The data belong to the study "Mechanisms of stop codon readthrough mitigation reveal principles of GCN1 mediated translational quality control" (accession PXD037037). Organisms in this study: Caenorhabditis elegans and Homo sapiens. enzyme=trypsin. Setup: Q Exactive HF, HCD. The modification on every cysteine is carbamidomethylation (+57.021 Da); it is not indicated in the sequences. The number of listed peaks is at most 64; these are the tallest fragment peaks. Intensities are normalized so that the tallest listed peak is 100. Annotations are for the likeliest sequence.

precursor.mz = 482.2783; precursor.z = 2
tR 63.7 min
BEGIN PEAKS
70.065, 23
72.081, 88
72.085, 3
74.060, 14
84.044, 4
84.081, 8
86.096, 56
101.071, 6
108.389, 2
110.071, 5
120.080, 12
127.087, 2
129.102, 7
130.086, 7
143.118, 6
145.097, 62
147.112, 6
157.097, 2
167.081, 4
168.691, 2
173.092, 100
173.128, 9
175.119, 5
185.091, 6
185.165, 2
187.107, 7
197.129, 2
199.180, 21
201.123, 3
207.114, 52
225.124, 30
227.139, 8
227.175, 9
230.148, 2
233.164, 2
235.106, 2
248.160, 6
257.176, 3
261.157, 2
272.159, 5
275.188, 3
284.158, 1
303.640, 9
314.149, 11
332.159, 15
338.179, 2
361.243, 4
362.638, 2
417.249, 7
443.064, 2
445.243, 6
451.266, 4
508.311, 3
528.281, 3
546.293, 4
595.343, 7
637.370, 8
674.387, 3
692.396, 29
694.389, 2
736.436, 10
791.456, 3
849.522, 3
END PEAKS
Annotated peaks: 70.065 Imm-P | 72.081 Imm-V | 74.060 a1+ | 84.081 Imm-K-NH3 | 86.096 Imm-L/I | 120.080 Imm-F | 129.102 y1-H2O+ | 130.086 y1-NH3+ | 145.097 a2+ | 147.112 y1+ | 157.097 internal PS-CO | 167.081 internal PS-H2O | 173.092 b2+ | 185.091 internal PS | 197.129 internal VP | 207.114 internal SF-CO | 230.148 y2-H2O+ | 233.164 internal FL-CO | 235.106 internal SF | 248.160 y2+ | 261.157 internal FL | 272.159 b3+ | 284.158 internal VPS | 314.149 internal PSF-H2O | 332.159 internal PSF | 361.243 y3+ | 445.243 internal PSFL | 508.311 y4+ | 546.293 internal PSFLT | 595.343 y5+ | 674.387 y6-H2O+ | 692.396 y6+
Candidates: {"TAVPSFLTK": "confident"}
Mods: none
Chemical formula: C45H74N10O13
Cleavages seen: 7 of 8
Protein match: UAP56-interacting factor (FYTTD1, Q96QD9)
Protein's organism: Homo sapiens
Precursor neutral mass: 962.542 Da
Order taken from the database: T1-A2